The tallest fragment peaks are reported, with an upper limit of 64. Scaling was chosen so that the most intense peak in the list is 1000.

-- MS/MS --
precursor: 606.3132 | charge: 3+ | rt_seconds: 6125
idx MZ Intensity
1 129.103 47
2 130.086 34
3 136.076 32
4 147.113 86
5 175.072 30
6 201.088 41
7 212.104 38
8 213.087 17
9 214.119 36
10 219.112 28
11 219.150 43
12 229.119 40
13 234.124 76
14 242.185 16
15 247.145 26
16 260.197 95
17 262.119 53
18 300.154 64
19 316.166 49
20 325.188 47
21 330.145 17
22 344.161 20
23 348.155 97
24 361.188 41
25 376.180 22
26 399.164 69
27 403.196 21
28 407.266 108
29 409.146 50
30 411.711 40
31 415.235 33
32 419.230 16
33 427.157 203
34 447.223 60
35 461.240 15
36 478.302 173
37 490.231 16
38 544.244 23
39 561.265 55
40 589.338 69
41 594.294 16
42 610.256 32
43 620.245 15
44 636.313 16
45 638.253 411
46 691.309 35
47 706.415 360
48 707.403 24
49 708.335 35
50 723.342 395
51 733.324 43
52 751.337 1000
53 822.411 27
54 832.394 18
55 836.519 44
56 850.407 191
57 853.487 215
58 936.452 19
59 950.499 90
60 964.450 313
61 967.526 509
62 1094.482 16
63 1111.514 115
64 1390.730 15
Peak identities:
| m/z | ion |
|---|---|
| 147.113 | y1 +K |
| 260.197 | y2 +L |
| 407.266 | y3 +F |
| 478.302 | y4 +A |
| 706.415 | y6 +VE |
| 853.487 | y7 +F |
| 967.526 | y8 +N |
| 427.157 | b4 |
| 638.253 | b6 +PN |
| 751.337 | b7 +I |
| 850.407 | b8 +V |
| 964.450 | b9 +N |
| 1111.514 | b10 +F |
| 129.103 | y1-H2O |
| 130.086 | y1-NH3 |
| 242.185 | y2-H2O |
| 589.338 | y5-H2O |
| 950.499 | y8-NH3 |
| 409.146 | b4-H2O |
| 620.245 | b6-H2O |
| 733.324 | b7-H2O |
| 832.394 | b8-H2O |
| 1094.482 | b10-NH3 |
| 175.072 | a2 |
| 399.164 | a4 |
| 610.256 | a6 |
| 723.342 | a7 |
| 822.411 | a8 |
| 936.452 | a9 |
| 201.088 | internal EA |
| 212.104 | internal PN |
| 214.119 | internal VN |
| 219.112 | internal AF |
| 219.150 | internal FV-CO |
| 229.119 | internal VE |
| 234.124 | internal NF-CO |
| 247.145 | internal FV |
| 262.119 | internal NF |
| 300.154 | internal VEA |
| 325.188 | internal PNI |
| 330.145 | internal EAF-H2O |
| 348.155 | internal EAF |
| 361.188 | internal VNF |
| 447.223 | internal FVEA |
| 461.240 | internal EAFL |
| 490.231 | internal NFVE |
Peptide: DSSHPNIVNFVEAFLK [99%]
Molecular formula: C83H125N21O25; Calculated monoisotopic mass: 1815.9155 Da; Intensity explained: 91%; Bond coverage: 10 of 15; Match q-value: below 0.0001; Precursor neutral mass: 1815.918 Da

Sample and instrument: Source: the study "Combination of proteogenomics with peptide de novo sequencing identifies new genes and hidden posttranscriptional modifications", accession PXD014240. Organism(s): Sordaria macrospora. Cleavage enzyme: trypsin.